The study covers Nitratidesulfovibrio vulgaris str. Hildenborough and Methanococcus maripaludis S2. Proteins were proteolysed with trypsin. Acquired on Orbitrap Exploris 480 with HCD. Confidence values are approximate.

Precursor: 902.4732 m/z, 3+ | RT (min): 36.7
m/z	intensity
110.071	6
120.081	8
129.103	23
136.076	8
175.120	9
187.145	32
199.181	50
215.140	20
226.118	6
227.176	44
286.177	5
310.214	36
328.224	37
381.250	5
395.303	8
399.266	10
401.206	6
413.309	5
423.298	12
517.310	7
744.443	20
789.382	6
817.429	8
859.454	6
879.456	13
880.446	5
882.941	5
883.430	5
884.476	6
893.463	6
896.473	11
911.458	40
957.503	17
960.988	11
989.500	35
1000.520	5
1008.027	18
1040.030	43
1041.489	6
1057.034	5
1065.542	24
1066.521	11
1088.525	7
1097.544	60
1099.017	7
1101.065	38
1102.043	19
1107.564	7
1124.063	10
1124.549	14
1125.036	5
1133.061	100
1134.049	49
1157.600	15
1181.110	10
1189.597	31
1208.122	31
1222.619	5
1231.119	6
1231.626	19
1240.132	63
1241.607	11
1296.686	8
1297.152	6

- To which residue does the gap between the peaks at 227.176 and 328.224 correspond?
  The peaks are 101.048 apart, matching threonine (T) with residue mass 101.048.

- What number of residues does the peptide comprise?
  25 amino acid residues.

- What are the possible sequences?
  ILTIADTGVGMTRQELM(+15.99)DNLGTIAR (probable)

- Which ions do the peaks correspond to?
  175.120 is y1, 187.145 is internal LT-CO, 199.181 is a2, 215.140 is internal LT, 227.176 is b2, 286.177 is internal TIA, 310.214 is b3-H2O, 328.224 is b3, 401.206 is internal TIAD, 423.298 is b4-H2O, 517.310 is y5, 744.443 is y7, 817.429 is y14²⁺, 859.454 is y8, 879.456 is y16-CH4SO²⁺, 882.941 is y15²⁺, 896.473 is precursor-H2O³⁺, 911.458 is y16²⁺, 957.503 is y18-CH4SO²⁺, 960.988 is y17²⁺, 989.500 is y18²⁺, 1008.027 is y19-CH4SO²⁺, 1040.030 is y19²⁺, 1065.542 is y20-CH4SO²⁺, 1088.525 is y20-H2O²⁺, 1097.544 is y20²⁺, 1101.065 is y21-CH4SO²⁺, 1124.063 is y21-H2O²⁺, 1124.549 is y21-NH3²⁺, 1133.061 is y21²⁺, 1157.600 is y22-CH4SO²⁺, 1189.597 is y22²⁺, 1208.122 is y23-CH4SO²⁺, 1231.119 is y23-H2O²⁺, 1231.626 is y23-NH3²⁺, 1240.132 is y23²⁺

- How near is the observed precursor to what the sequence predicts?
  With a calculated m/z of 902.4702, the error comes to +3.3 ppm.

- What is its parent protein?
  Chaperone protein HtpG (htpG, Q728G0, Nitratidesulfovibrio vulgaris), residues 76 to 100.